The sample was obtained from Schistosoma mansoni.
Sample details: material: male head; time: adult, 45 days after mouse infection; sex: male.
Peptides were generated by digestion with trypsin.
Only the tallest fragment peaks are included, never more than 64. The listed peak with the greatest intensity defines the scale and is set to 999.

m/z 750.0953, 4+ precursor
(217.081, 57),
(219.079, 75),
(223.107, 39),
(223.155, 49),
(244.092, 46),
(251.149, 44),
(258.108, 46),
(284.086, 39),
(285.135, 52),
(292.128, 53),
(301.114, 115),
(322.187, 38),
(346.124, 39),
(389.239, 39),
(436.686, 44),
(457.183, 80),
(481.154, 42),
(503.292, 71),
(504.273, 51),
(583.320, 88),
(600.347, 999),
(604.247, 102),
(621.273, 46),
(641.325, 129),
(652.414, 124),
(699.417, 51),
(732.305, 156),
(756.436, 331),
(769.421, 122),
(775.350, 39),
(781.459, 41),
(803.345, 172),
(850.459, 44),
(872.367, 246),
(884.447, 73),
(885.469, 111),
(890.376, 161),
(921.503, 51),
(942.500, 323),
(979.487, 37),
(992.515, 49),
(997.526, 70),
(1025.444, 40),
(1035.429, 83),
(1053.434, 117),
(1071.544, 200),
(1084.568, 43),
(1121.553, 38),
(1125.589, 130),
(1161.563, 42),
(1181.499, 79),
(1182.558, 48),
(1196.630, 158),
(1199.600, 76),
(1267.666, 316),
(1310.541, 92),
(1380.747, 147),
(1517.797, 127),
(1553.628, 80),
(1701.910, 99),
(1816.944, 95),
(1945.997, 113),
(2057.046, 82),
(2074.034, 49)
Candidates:
  NADMSEEM[+15.9949]QEDAIHIAAGAIDKHDLEK - 50%
  NADM[+15.9949]SEEMQEDAIHIAAGAIDKHDLEK - 50%
Protein's organism: Schistosoma mansoni
Precursor neutral mass: 2996.352 Da
Fragment assignments, taking the likeliest candidate:
1267.666 y12
1196.630 y11
1380.747 y13
1125.589 y10
641.325 y5
1517.797 y14
769.421 y6
301.114 b3
1945.997 y18
1701.910 y16
1816.944 y17
2057.046 y19-NH3
884.447 y7
997.526 y8
504.273 y4
2074.034 y19
389.239 y3
346.124 int SEE
284.086 b3-NH3
322.187 int AIH